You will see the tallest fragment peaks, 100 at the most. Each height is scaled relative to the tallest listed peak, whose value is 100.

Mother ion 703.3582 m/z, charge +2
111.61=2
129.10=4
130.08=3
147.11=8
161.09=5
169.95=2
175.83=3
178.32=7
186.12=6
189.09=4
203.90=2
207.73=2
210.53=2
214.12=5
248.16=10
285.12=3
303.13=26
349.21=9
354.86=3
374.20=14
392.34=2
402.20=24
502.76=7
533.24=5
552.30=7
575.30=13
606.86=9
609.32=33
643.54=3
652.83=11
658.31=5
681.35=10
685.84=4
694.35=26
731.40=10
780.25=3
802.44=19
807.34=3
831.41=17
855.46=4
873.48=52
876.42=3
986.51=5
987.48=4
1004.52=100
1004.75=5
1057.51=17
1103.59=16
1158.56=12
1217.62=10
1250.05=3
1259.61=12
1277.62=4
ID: TSNVMAARPETTK
Probability: 99%
Alternative assignments: none found
Mods: none
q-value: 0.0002
Measured neutral mass: 1404.702 Da
Residues the ladder does not order: P9-E10
Ion assignments: y1 147.11; y2 248.16; y3 349.21; y5 575.30; y6 731.40; y7 802.44; y8 873.48; y9 1004.52; y9^2 502.76; y10 1103.59; y10^2 552.30; y11 1217.62; y11^2 609.32; y12^2 652.83; b2 189.09; b3 303.13; b4 402.20; b5 533.24; b8 831.41; b10 1057.51; b11 1158.56; b12 1259.61; y1-H2O 129.10; y1-NH3 130.08; y8-H2O 855.46; y9-H2O 986.51; b3-H2O 285.12; a2 161.09; a4 374.20; precursor-H2O^2 694.35; NV-CO internal 186.12; NV internal 214.12

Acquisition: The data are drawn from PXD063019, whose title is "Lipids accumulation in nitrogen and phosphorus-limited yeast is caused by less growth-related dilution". Organisms in this study: Yarrowia lipolytica and Rhodotorula toruloides. Recorded for this sample: strain: IFO0880; material: cells; method: label-free data-dependent acquisition, Orbitrap Fusion Lumos. Enzyme: trypsin. Fragmentation = HCD.